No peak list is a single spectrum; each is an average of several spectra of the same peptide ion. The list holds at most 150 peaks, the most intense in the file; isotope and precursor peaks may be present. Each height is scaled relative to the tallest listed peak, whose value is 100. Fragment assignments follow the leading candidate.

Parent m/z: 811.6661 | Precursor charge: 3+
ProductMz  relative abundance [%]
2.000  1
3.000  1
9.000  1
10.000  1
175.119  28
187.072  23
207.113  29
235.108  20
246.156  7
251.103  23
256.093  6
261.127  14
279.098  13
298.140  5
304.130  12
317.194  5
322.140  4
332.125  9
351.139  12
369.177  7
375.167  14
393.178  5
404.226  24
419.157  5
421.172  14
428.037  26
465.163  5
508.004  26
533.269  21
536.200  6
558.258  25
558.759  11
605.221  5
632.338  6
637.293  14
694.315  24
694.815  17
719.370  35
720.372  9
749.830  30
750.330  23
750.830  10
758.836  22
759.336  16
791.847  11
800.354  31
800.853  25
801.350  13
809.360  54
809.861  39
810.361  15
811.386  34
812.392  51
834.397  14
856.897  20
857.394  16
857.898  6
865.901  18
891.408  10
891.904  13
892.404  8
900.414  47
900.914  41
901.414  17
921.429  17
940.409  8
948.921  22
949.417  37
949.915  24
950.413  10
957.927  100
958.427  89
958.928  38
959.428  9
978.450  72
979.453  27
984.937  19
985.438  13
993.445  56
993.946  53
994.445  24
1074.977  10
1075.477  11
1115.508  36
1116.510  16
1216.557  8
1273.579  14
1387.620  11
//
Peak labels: 175.12 y1 +R; 246.16 y2 +A; 317.19 y3 +A; 404.23 y4 +S; 533.27 y5 +E; 632.34 y6 +V; 719.37 y7 +S; 834.40 y8 +D; 921.43 y9 +S; 978.45 y10 +G; 1115.51 y11 +H; 558.26 y11^2+; 1216.56 y12 +T; 1273.58 y13 +G; 637.29 y13^2+; 1387.62 y14 +N; 694.32 y14^2+; 758.84 y15^2+ +E; 809.36 y16^2+ +T; 865.90 y17^2+ +L; 187.07 b2 +AD; 421.17 b4 +YA; 536.20 b5 +D; 749.83 y15-H2O^2+; 800.35 y16-H2O^2+; 856.90 y17-H2O^2+; 900.41 y18-H3PO4^2+; 957.93 y19-H3PO4^2+; 993.45 y20-H3PO4^2+; 1074.98 y21-H3PO4^2+; 332.13 b3-H2O; 605.22 b6-H3PO4; 322.14 a3; 393.18 a4; 207.11 internal YA-CO; 235.11 internal YA; 251.10 internal DY-CO; 279.10 internal DY; 465.16 internal DYAD; 558.76 y11^2+ isotope; 694.82 y14^2+ isotope; 720.37 y7 isotope; 750.33 y15-H2O^2+ isotope; 750.83 y15-H2O^2+ 2nd isotope; 759.34 y15^2+ isotope; 800.85 y16-H2O^2+ isotope; 801.35 y16-H2O^2+ 2nd isotope; 809.86 y16^2+ isotope; 810.36 y16^2+ 2nd isotope; 857.39 y17-H2O^2+ isotope; 857.90 y17-H2O^2+ 2nd isotope; 900.91 y18-H3PO4^2+ isotope; 901.41 y18-H3PO4^2+ 2nd isotope; 958.43 y19-H3PO4^2+ isotope; 958.93 y19-H3PO4^2+ 2nd isotope; 959.43 y19-H3PO4^2+ 3rd isotope; 979.45 y10 isotope; 993.95 y20-H3PO4^2+ isotope; 994.45 y20-H3PO4^2+ 2nd isotope; 1075.48 y21-H3PO4^2+ isotope; 1116.51 y11 isotope
Likeliest peptide: ADYADS(ph)LTENGTHGSDSVESAAR
Probability: 70%
Close rivals: ADYADSLT(ph)ENGTHGSDSVESAAR 30%
From protein: Nucleoside diphosphate kinase (ndk, P0A763)
Position in protein: 105-127
Species: Escherichia coli

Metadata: Biological source: Escherichia coli. Spectra were acquired by HCD fragmentation.